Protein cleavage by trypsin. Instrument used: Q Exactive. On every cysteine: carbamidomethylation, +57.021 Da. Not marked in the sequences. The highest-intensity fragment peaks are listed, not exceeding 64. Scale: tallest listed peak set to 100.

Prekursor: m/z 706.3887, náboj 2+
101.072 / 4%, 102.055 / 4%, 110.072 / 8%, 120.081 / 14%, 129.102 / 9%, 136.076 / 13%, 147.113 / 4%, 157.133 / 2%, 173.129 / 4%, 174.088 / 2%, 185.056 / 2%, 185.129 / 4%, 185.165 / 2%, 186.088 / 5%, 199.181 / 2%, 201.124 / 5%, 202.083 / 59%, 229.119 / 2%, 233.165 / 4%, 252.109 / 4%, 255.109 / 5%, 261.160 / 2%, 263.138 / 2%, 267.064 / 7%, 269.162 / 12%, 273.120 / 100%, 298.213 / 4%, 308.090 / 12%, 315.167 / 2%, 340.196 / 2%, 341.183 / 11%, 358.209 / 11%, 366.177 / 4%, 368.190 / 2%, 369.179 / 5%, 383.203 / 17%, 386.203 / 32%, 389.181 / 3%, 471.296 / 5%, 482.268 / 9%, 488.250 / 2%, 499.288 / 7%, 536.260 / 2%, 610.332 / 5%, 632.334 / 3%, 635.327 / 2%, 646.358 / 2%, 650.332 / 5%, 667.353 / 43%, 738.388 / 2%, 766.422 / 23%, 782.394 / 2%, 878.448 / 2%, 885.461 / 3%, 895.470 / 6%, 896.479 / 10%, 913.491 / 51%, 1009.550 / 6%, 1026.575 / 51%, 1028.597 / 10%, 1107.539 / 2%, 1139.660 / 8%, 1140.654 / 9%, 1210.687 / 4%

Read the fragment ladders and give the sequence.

With m/z 706.3887 and charge 2+, the precursor has a neutral mass of 1410.763 Da.

We read the y series from the C-terminus, starting from water plus a proton (19.018):
y2 269.162: +250.144 = a gap that could be H + L/I
y3 383.203: +114.041 = N
y4 482.268: +99.065 = V
y5 610.332: +128.064 = Q
y6 667.353: +57.021 = G
y7 766.422: +99.069 = V
y8 913.491: +147.069 = F
y9 1026.575: +113.084 = L/I
y10 1139.660: +113.085 = L/I
y11 1210.687: +71.027 = A
From the last y ion to the whole peptide (MH+): 201.08 = a gap that could be N + S

b ions, from the N-terminus, starting at a proton (1.007):
b2 202.083: +201.076 = a gap that could be N + S
b3 273.120: +71.037 = A
b4 386.203: +113.083 = L/I
b5 499.288: +113.085 = L/I
b6 646.358: +147.070 = F

These singly charged ions give only part of the sequence: {201.076}ALLFVGQVN{250.144}. I and L are not distinguished.

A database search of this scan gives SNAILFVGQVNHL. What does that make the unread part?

201.076 = SN (calculated 201.075)
250.144 = HL (calculated 250.143)
Total: 1410.762 Da calculated, 1410.763 Da from the precursor.

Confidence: 99%
Marked peaks:
101.072 → Q immonium
110.072 → H immonium
120.081 → F immonium
157.133 → internal-AI-CO
174.088 → a2
185.056 → b2-NH3
185.129 → internal-AI
186.088 → internal-NA
202.083 → b2
233.165 → internal-LF-CO
252.109 → internal-NH
255.109 → b3-H2O
261.160 → internal-LF
269.162 → y2
273.120 → b3
298.213 → internal-AIL
358.209 → a4
366.177 → y3-NH3
368.190 → b4-H2O
369.179 → b4-NH3
383.203 → y3
386.203 → b4
471.296 → a5
482.268 → y4
499.288 → b5
610.332 → y5
632.334 → b12-NH3(2+)
646.358 → b6
650.332 → y6-NH3
667.353 → y6
766.422 → y7
913.491 → y8
1009.550 → y9-NH3
1026.575 → y9
1139.660 → y10
1140.654 → y10 isotope
1210.687 → y11